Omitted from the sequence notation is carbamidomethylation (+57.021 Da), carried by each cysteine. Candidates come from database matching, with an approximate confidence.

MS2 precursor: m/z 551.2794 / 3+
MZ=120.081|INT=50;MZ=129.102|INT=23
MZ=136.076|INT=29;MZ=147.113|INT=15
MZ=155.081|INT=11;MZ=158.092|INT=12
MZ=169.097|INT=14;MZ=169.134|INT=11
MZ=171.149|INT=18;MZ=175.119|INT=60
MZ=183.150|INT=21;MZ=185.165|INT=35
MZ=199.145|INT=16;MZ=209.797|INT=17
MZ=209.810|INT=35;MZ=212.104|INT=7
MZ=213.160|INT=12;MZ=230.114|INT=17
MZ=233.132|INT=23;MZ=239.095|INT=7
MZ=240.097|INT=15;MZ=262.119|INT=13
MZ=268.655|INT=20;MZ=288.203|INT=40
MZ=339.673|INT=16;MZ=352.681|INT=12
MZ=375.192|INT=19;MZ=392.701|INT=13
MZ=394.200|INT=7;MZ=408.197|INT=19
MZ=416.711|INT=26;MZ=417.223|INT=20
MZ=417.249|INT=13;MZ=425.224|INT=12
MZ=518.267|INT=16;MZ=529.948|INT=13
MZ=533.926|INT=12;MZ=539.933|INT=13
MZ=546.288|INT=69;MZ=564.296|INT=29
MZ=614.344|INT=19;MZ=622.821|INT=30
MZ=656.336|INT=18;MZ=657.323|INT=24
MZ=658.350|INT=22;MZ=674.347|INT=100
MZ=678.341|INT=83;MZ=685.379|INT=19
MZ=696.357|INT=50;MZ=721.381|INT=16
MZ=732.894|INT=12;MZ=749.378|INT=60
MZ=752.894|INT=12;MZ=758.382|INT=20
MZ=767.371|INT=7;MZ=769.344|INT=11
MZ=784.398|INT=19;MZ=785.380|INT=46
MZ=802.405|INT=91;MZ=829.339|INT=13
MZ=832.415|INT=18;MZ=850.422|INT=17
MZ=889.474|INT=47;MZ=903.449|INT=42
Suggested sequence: RM(ox)LFNATQQEELR [99%]
Intensity explained: 61%
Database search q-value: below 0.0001
Protein's organism: Cupriavidus necator
Order not fixed by the main ion series: R1-F4
Peak annotations: 674.347 -> y_5, 802.405 -> y_6, 678.341 -> b_5, 546.288 -> y_4, 749.378 -> b_6, 175.119 -> y_1, 120.081 -> imm. F, 785.380 -> y_6-NH3, 903.449 -> y_7, 288.203 -> y_2, 564.296 -> b_4, 416.711 -> b_7-H2O++, 657.323 -> y_5-NH3, 614.344 -> b_5-CH4SO, 408.197 -> M(ox)LF internal, 375.192 -> b_6++, 685.379 -> b_6-CH4SO, 784.398 -> y_6-H2O, 656.336 -> y_5-H2O, 832.415 -> b_7-H2O, 230.114 -> TQ internal, 850.422 -> b_7, 721.381 -> a_6, 339.673 -> b_5++, 529.948 -> parent-CH4SO+++, 417.249 -> y_3, 392.701 -> y_6-H2O++, 262.119 -> FN internal, 158.092 -> y_1-NH3, 212.104 -> TQ-H2O internal

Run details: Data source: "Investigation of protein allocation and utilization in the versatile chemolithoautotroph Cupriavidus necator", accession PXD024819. Sample origin: Cupriavidus necator H16. Protein digestion was performed with trypsin. MS/MS on Q Exactive HF, fragmentation by HCD.